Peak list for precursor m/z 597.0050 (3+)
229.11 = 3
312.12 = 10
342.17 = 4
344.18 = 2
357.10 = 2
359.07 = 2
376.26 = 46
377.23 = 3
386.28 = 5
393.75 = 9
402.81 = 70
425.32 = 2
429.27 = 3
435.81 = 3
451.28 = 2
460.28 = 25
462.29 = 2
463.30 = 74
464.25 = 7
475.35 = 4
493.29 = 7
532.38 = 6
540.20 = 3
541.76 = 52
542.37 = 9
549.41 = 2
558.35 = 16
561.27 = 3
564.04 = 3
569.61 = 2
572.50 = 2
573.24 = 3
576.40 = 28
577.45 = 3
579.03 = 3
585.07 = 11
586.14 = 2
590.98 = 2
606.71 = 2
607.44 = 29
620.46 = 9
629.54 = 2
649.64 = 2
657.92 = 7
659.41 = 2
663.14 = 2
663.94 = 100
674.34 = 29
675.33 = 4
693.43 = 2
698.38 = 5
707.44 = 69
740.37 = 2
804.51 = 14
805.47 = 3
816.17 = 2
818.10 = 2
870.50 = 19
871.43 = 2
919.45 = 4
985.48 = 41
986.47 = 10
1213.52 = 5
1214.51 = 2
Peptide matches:
1. (+229.16)-MAELPVDPMLSK(+229.16) 0.99
PTMs: a TMT 6/10/11-plex tag on the N-terminus and a TMT 6/10/11-plex tag on K12; Molecular formula: C74[13C]8H139N15[15N]2O22S2; Calculated monoisotopic mass: 1787.9931 Da; Precursor mass error: +0.0 ppm; Matched intensity: 84%; Bonds covered: 8 of 11; From protein: Pre-mRNA-splicing factor ATP-dependent RNA helicase DHX16 (DHX16, O60231); Position in protein: 815-826; Species: Homo sapiens; Measured neutral mass: 1787.993 Da; Residues whose order the peaks leave open: M1-E3, P5-V6
Marked peaks:
| m/z | ion |
|---|---|
| 376.26 | y1 |
| 463.30 | y2 |
| 576.40 | y3 |
| 707.44 | y4 |
| 804.51 | y5 |
| 402.81 | y5++ |
| 919.45 | y6 |
| 460.28 | y6++ |
| 561.27 | b3 |
| 674.34 | b4 |
| 870.50 | b6 |
| 435.81 | b6++ |
| 985.48 | b7 |
| 493.29 | b7++ |
| 541.76 | b8++ |
| 1213.52 | b9 |
| 607.44 | b9++ |
| 663.94 | b10++ |
| 549.41 | y8-H2O++ |
| 698.38 | b11-H2O++ |
| 558.35 | y8++ or y3-H2O |
| 377.23 | y1 M+1 |
| 464.25 | y2 M+1 |
| 577.45 | y3 M+1 |
| 675.33 | b4 M+1 |
| 805.47 | y5 M+1 |
| 871.43 | b6 M+1 |
| 986.47 | b7 M+1 |
| 1214.51 | b9 M+1 |

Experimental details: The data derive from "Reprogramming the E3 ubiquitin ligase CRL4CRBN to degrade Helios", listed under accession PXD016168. Sample species: Homo sapiens. enzyme=trypsin. Fragment spectra were generated by CID and measured on Orbitrap Fusion Lumos. Fragment masses are of low resolution, good to about 0.5 m/z.